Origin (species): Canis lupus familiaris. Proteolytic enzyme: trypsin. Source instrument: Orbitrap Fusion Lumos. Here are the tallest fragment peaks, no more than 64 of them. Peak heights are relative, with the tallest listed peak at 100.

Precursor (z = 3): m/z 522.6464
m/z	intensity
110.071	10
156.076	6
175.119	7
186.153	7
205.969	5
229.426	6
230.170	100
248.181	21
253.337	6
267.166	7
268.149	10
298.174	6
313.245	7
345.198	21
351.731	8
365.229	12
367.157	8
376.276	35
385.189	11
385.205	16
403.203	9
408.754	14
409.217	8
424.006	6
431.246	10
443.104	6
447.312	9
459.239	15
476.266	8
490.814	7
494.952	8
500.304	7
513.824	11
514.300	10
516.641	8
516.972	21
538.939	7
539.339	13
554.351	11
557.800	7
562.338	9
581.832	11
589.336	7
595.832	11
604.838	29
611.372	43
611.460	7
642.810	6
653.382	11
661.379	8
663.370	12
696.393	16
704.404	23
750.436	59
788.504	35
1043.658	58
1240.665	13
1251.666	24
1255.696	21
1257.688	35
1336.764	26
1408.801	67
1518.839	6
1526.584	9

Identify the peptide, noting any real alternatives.
[+229.1629]-DNK[+229.1629]PNYK[+229.1629] (confidence 0.99)

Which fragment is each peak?
230.170 is tag ion | 345.198 is b1 | 376.276 is y1 | 408.754 is b3^2 | 431.246 is a2 | 459.239 is b2 | 514.300 is b5^2 | 516.641 is p-H2O^3 | 516.972 is p-NH3^3 | 539.339 is y2 | 554.351 is y5^2 | 595.832 is b6^2 | 611.372 is y6^2 | 653.382 is y3 | 750.436 is y4 | 788.504 is a3

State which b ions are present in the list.
b1, b2, b3, b5 and b6.

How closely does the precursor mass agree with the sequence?
The deviation from the calculated m/z of 522.6467 is -0.5 ppm.